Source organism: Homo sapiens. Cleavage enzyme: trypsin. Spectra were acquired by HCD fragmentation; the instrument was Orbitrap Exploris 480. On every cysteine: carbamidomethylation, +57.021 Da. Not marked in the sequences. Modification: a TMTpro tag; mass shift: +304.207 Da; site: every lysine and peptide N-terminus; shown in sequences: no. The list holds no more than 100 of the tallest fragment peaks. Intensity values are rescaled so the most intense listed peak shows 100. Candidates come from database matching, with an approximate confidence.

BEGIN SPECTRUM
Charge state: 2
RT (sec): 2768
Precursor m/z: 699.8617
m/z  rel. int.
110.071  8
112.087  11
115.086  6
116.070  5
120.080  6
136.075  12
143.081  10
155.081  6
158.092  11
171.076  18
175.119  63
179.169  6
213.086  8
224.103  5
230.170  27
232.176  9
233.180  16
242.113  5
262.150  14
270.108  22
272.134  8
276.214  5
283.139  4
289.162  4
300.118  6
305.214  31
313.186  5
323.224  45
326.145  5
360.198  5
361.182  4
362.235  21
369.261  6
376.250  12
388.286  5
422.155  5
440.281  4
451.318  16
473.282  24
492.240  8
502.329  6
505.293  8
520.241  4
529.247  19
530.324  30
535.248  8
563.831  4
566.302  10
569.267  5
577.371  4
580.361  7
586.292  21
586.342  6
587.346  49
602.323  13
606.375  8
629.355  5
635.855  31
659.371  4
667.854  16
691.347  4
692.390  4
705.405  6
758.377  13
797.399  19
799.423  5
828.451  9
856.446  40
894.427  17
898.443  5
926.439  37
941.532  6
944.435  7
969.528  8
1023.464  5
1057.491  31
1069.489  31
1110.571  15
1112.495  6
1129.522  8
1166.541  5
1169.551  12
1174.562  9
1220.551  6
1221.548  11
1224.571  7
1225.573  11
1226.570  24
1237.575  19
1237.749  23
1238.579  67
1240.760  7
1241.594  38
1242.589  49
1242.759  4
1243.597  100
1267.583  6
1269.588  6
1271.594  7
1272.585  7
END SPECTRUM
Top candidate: AQ[+0.9840]YEEIANR 0.99
Molecular formula: C54[13C]7H96N14[15N]2O21 | Calculated monoisotopic mass: 1397.7111 Da | Mass error: -1.6 ppm | From protein: Keratin, type II cytoskeletal 5 (KRT5, P13647) | Protein positions: 344-352 | Species: Homo sapiens | Order not shown by the fragments: Y3-E4
Fragment annotation: 175.119 = y(1), 289.162 = y(2), 360.198 = y(3), 473.282 = y(4), 602.323 = y(5), 894.427 = y(7), 1023.464 = y(8), 376.250 = b(1), 505.293 = b(2), 797.399 = b(4), 926.439 = b(5), 1110.571 = b(7), 158.092 = y(1)-NH3, 272.134 = y(2)-NH3, 898.443 = a(5), 691.347 = precursor-NH3++, 112.087 = R-NH3 immonium, 136.075 = Y immonium, 305.214 = whole tag